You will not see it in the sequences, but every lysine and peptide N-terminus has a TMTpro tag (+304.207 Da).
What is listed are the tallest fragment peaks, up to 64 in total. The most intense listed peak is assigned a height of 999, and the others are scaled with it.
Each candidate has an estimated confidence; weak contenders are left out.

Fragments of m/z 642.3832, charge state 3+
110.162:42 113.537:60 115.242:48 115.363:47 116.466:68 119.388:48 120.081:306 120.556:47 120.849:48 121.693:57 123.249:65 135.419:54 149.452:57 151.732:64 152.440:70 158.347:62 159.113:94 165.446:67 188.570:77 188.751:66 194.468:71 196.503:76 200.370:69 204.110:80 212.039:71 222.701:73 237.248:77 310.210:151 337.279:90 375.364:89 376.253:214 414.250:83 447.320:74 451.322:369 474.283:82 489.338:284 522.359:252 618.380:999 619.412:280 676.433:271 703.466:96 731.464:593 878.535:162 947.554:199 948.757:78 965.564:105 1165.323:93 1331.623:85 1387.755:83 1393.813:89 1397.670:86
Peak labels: b3+ 618.380 | b4+ 731.464 | y1+ 451.322 | Imm-F 120.081 | b2+ 489.338 | y3+ 619.412 | y4+ 676.433 | y2+ 522.359 | b1+ 376.253 | b6-H2O+ 947.554 | b5+ 878.535 | y3++ 310.210 | b6+ 965.564 | a4+ 703.466
Likeliest peptide: AIELFSVGQGPAK
How sure: 99%
Modifications: only the fixed ones | Calculated mass: 1924.1279 Da | Explained intensity: 62% | Bond coverage: 10 of 12 | Species: Mus musculus | Neutral mass: 1924.128 Da | Residues the ladder does not order: V7-Q9

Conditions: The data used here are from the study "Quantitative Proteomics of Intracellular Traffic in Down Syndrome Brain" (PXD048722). Material from Mus musculus was analysed. The sample: strain: Ts65Dn x B6C3F1 offspring; material: cerebral cortex synaptic fraction; extract: Triton-insoluble synaptic fraction. Peptides were generated by digestion with trypsin. Instrument used: Orbitrap Fusion.